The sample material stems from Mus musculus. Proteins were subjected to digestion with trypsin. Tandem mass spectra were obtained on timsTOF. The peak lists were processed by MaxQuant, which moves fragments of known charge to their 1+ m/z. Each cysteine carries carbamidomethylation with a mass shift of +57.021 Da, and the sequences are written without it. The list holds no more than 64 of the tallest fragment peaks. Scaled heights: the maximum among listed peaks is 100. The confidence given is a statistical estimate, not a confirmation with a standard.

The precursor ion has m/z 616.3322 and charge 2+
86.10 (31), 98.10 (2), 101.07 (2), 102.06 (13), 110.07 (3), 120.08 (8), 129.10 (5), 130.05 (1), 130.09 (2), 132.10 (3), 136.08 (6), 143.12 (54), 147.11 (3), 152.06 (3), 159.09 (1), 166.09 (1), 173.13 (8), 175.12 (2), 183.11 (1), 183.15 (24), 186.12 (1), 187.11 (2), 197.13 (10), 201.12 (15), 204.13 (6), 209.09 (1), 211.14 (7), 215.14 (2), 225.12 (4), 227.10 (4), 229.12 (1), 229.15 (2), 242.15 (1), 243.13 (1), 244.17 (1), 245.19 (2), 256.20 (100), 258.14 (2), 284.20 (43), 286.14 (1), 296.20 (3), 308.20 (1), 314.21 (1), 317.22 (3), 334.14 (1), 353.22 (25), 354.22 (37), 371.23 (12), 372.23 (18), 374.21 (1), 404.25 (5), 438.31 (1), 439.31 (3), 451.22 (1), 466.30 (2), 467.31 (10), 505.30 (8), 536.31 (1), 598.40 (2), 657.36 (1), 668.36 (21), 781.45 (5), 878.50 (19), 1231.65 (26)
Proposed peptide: [-17.0265]-QLEPIYTSLGK
Confidence: 0.99
Calculated monoisotopic mass: 1230.6496 Da | Precursor error: +0.2 ppm | Explained intensity: 25% | Backbone bonds with an ion: 9 of 10 | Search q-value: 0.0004 | Protein match: Protein disulfide-isomerase A4 (Pdia4, P08003) | Protein positions: 553-563 | Measured neutral mass: 1230.650 Da | Order not fixed by the main ion series: Q1-L2
Ions assigned: 147.11 is y1, 204.13 is y2, 317.22 is y3, 404.25 is y4, 505.30 is y5, 668.36 is y6, 781.45 is y7, 878.50 is y8, 225.12 is b2, 451.22 is b4, 129.10 is y1-18, 130.09 is y1-17, 186.12 is y2-18, 187.11 is y2-17, 197.13 is a2, 258.14 is int SLG, 374.21 is int PIY, 86.10 is Imm-L/I, 101.07 is Imm-Q, 102.06 is Imm-E, 136.08 is Imm-Y